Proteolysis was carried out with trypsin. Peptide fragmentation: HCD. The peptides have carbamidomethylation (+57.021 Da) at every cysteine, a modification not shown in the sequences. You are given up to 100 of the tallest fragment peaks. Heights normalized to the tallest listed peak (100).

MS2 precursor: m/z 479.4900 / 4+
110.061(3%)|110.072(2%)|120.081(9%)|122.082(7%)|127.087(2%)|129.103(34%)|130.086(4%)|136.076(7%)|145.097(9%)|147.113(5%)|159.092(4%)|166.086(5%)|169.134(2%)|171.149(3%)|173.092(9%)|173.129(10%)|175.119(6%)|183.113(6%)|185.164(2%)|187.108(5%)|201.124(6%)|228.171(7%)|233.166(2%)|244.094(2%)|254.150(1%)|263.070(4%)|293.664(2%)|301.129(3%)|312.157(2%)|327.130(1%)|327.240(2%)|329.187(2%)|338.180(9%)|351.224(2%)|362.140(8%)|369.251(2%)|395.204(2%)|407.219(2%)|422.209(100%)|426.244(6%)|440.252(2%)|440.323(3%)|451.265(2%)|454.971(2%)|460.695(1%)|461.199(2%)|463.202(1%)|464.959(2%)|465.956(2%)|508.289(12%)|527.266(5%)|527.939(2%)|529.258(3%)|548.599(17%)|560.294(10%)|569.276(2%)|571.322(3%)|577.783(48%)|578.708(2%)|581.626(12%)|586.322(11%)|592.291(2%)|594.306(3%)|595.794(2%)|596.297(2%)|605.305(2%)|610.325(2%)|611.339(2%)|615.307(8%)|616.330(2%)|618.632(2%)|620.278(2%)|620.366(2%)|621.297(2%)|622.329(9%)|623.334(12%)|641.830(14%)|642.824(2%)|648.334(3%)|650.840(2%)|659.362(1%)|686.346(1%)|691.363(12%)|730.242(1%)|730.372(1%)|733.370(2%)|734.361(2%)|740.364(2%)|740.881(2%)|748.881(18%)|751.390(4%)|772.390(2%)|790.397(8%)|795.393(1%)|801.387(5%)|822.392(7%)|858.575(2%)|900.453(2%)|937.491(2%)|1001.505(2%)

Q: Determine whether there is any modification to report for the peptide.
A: Yes, it has oxidation on M4.

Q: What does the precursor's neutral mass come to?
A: First m/z − 1.00728, then × 4: 1913.931 Da.

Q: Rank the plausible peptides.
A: ATVM[Oxidation]DVKPVDYREYGR
Match confidence: confident
Could also be: none found

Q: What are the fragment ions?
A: 422.209 [y6++]; 577.783 [y9++]; 748.881 [y12++]; 548.599 [y13+++]; 641.830 [y10++]; 691.363 [y11++]; 581.626 [y14+++]; 173.129 [TV-CO internal]; 173.092 [b2]; 145.097 [a2]; 362.140 [VM[Oxidation]D internal]; 615.307 [y15+++]; 790.397 [y13-CH4SO++]; 136.076 [immonium Y]; 822.392 [y13++]; 228.171 [VK internal]; 175.119 [y1]; 183.113 [TV-H2O internal]; 201.124 [TV internal]; 263.070 [M[Oxidation]D internal]; 529.258 [y8++]; 312.157 [PVD internal]; 740.364 [y12-NH3++]; 440.252 [DVKP internal]; 395.204 [y3]; 254.150 [b3-H2O]

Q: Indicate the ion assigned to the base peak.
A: The signal at m/z 422.209 is annotated y6++: the last 6 residues (YREYGR), charge 2+.

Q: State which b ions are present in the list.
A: b2.

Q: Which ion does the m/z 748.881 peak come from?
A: The peak at m/z 748.881 is assigned to y12++, which represents the last 12 residues (DVKPVDYREYGR), charge 2+.

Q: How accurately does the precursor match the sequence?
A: Using the theoretical m/z of 479.4899, one obtains an error of +0.2 ppm.